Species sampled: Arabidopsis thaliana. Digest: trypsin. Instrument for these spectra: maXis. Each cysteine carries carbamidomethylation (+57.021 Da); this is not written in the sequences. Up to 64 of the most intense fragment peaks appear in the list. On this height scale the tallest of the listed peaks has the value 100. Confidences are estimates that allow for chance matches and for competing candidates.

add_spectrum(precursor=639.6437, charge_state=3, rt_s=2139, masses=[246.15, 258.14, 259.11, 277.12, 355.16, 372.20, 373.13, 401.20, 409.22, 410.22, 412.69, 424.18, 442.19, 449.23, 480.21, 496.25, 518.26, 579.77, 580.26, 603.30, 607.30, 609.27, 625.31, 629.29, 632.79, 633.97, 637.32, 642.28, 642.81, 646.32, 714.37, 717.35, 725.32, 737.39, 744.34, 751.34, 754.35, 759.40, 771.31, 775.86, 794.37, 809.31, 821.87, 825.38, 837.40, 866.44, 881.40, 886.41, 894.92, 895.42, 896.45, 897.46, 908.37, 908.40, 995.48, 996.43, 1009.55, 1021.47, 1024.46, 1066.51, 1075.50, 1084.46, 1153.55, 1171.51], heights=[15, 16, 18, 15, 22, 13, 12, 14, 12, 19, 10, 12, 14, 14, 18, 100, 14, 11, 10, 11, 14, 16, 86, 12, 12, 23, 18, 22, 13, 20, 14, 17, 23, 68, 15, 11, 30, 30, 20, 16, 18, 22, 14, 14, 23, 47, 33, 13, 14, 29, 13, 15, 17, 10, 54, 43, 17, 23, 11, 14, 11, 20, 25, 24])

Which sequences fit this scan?
KDDMDGFVLHLQNEQK (99%)

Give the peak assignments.
y4	518.26
y5 +Q	646.32
y6 +L	759.40
y7 +H	896.45
y8 +L	1009.55
y12++	714.37
y14++ +DM	837.40
y15++ +D	894.92
b7	809.31
b8 +V	908.37
b9 +L	1021.47
b10++ +H	579.77
b14++	821.87
y2-NH3	258.14
y5-NH3	629.29
y15-NH3++	886.41
prec-NH3+++	633.97
y15++ 13C	895.42
y7 13C	897.46

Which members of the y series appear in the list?
y4, y5, y6, y7, y8, y12, y14 and y15.